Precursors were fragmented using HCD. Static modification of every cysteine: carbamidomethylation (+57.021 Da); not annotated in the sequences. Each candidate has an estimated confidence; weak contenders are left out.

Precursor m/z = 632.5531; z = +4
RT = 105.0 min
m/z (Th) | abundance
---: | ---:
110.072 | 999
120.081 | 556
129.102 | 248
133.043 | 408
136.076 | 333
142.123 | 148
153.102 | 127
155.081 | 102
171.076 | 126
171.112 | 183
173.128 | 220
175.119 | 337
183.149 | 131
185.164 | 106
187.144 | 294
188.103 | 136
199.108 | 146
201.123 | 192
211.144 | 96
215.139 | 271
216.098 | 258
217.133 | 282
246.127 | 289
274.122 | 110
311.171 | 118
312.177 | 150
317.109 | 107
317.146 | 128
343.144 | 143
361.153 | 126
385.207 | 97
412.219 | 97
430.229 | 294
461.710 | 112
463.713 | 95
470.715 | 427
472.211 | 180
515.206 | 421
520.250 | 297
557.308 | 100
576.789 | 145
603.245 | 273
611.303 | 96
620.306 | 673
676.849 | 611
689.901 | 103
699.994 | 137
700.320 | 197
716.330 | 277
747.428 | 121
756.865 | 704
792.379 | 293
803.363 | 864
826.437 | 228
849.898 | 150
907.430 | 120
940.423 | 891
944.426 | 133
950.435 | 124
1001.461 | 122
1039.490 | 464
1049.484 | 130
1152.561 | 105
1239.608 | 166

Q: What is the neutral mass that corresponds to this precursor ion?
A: The neutral mass is 2526.183 Da, from (m/z − 1.00728) × 4.

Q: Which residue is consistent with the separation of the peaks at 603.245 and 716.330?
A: That is a gap of 113.085, so it matches leucine or isoleucine (L/I) (residue mass 113.084).

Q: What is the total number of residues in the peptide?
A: 22 residues.

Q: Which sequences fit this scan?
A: ITNTPTSNDACLSIVHSLMCHR (secure, 99%)

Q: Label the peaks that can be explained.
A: y1 = 175.119, y2 = 312.177, y3 = 472.211, y4 = 603.245, y5 = 716.330, y6 = 803.363, y7 = 940.423, y7^2 = 470.715, y8 = 1039.490, y8^2 = 520.250, y9^2 = 576.789, y10 = 1239.608, y10^2 = 620.306, y11^2 = 676.849, y12^2 = 756.865, y13^2 = 792.379, y14^2 = 849.898, y16^2 = 950.435, y18^2 = 1049.484, y18^3 = 699.994, b2 = 215.139, b4 = 430.229, b9 = 944.426, y7-H2O^2 = 461.710, b3-H2O = 311.171, b4-H2O = 412.219, b6-NH3 = 611.303, a2 = 187.144, internal-TP-CO = 171.112, internal-LS-CO = 173.128, internal-TN-CO = 188.103, internal-TP = 199.108, internal-LS = 201.123, internal-TN = 216.098, internal-CL-CO = 246.127, internal-CL = 274.122, internal-SND = 317.109, internal-TNT = 317.146, internal-CLS-H2O = 343.144, internal-CLS = 361.153, internal-PTSND = 515.206, immonium H = 110.072, immonium C(cam) = 133.043

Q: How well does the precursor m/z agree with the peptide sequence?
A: By calculation the m/z is 632.5517, which means an error of +2.2 ppm.

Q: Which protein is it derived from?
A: Mothers against decapentaplegic homolog 4 (SMAD4, Q13485), residues 6 to 27.

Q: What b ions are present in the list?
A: b2, b4 and b9.